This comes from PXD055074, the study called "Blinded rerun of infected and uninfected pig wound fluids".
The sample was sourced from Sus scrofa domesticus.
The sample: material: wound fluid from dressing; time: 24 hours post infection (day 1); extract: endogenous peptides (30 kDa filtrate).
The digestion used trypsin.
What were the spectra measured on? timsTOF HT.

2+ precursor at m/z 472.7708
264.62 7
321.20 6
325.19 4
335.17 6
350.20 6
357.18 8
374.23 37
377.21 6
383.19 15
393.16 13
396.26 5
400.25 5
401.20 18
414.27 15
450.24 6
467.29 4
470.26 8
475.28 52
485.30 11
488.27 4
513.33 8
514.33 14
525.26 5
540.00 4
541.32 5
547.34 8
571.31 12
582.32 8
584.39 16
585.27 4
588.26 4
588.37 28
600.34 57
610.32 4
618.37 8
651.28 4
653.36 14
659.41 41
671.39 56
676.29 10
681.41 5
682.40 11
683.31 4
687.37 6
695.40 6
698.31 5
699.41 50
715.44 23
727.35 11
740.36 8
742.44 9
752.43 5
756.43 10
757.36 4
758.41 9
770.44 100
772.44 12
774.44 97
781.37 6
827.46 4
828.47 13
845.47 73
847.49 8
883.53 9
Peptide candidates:
#1 VADALTKAVG [0.99]
Monoisotopic mass: 943.5338 Da; Explained intensity: 55%; Backbone bonds with an ion: 8 of 9; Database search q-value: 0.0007; Neutral mass: 943.527 Da
Peak annotations:
* 770.44 = b8
* 774.44 = y8
* 845.47 = y9
* 475.28 = y5
* 699.41 = b7
* 659.41 = y7
* 374.23 = y4
* 588.37 = y6
* 401.20 = int DALT
* 571.31 = b6
* 756.43 = y8-H2O
* 742.44 = a8
* 357.18 = b4
* 470.26 = b5
* 377.21 = b8-NH3^2
* 350.20 = b7^2
* 681.41 = b7-H2O
* 752.43 = b8-H2O
* 827.46 = y9-H2O